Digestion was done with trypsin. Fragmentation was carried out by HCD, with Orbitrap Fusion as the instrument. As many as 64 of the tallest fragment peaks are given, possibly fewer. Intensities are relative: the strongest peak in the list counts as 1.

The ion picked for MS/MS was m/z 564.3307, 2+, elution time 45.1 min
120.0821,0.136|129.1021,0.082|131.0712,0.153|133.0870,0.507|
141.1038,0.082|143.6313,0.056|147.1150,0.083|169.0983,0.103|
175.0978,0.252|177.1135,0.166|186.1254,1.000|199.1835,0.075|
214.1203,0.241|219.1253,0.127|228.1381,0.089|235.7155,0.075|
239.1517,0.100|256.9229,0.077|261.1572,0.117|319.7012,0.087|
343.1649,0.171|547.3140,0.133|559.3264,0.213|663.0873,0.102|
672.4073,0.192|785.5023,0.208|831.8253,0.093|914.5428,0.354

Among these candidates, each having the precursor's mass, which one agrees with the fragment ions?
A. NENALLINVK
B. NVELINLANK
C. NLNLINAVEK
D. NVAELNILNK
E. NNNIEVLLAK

B, NVELINLANK. Looking at matched b and y ions, we get 1 for A, 8 for B, 2 for C, 4 for D and 2 for E.

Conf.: 99%
Peaks accounted for: y1 +K 147.1150, y2 +N 261.1572, y5 +NLA 559.3264, y6 +I 672.4073, y7 +L 785.5023, y8 +E 914.5428, b2 +NV 214.1203, b3 +E 343.1649, y1-H2O 129.1021, a2 186.1254, int(IN) 228.1381